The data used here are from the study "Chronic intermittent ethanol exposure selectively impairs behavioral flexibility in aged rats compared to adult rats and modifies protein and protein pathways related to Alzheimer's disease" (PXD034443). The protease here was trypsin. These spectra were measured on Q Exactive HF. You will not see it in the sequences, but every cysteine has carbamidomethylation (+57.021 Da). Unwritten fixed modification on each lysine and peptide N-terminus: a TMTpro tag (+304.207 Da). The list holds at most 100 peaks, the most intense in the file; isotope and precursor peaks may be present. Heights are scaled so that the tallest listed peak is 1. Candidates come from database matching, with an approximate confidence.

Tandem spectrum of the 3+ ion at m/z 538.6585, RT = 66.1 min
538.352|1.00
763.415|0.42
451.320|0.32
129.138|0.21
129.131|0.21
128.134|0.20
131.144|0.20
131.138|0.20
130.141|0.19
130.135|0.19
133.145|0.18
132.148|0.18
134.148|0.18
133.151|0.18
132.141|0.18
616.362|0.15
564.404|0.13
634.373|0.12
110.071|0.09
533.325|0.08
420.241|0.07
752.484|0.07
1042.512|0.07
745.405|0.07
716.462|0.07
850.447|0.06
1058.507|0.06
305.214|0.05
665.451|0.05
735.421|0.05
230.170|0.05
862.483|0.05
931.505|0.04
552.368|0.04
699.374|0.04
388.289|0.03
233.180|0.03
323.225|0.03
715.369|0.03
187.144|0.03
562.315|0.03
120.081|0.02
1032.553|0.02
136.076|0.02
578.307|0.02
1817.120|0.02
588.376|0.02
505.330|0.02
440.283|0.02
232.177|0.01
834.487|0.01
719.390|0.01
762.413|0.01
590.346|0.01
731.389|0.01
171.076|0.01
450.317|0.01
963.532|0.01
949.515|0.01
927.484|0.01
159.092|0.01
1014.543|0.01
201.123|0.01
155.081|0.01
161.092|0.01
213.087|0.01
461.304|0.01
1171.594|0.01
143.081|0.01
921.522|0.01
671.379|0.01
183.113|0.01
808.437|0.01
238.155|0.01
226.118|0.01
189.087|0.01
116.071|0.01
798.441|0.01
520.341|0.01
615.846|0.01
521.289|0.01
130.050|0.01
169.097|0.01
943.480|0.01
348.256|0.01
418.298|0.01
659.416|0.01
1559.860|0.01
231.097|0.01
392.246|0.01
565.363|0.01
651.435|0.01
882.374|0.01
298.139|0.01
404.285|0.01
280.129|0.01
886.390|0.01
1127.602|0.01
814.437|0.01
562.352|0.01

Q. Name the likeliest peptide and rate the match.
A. DLTEVSTLK, probability 0.99

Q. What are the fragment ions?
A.
128.134 → tag reporter
129.131 → tag reporter
129.138 → tag reporter
130.135 → tag reporter
130.141 → tag reporter
131.138 → tag reporter
131.144 → tag reporter
132.141 → tag reporter
132.148 → tag reporter
133.145 → tag reporter
133.151 → tag reporter
134.148 → tag reporter
161.092 → internal ST-CO
171.076 → internal ST-H2O
189.087 → internal ST
213.087 → internal TE-H2O
231.097 → internal TE
305.214 → cleaved tag
392.246 → a1
420.241 → b1
451.320 → y1
505.330 → a2
533.325 → b2
564.404 → y2
616.362 → b3-H2O
634.373 → b3
665.451 → y3
735.421 → a4
745.405 → b4-H2O
752.484 → y4
763.415 → b4
834.487 → a5
862.483 → b5
921.522 → a6
931.505 → b6-H2O
949.515 → b6
1032.553 → b7-H2O